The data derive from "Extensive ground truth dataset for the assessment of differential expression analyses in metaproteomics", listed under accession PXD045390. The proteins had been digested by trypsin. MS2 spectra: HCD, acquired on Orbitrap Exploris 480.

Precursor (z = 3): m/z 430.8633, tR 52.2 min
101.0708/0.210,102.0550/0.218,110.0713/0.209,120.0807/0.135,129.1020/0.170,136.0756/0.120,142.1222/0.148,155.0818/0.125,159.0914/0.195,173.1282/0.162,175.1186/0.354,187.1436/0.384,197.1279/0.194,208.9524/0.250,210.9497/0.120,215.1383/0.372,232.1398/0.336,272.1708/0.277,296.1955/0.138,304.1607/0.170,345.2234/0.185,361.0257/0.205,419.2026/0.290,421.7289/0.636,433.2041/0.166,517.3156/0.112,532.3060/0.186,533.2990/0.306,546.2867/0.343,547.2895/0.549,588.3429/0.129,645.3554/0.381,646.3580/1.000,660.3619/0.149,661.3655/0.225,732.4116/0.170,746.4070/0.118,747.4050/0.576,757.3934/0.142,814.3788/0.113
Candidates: {"M(+15.99)SELEEFHPR": 0.90}
PTMs: oxidation on M1
Formula: C55H83N15O19S
Precursor error: -2.3 ppm
Cleavages seen: 3 of 9
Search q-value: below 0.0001
Interpreted peaks:
175.1186 y1
272.1708 y2
814.3788 y6
102.0550 imm(E)
110.0713 imm(H)
120.0807 imm(F)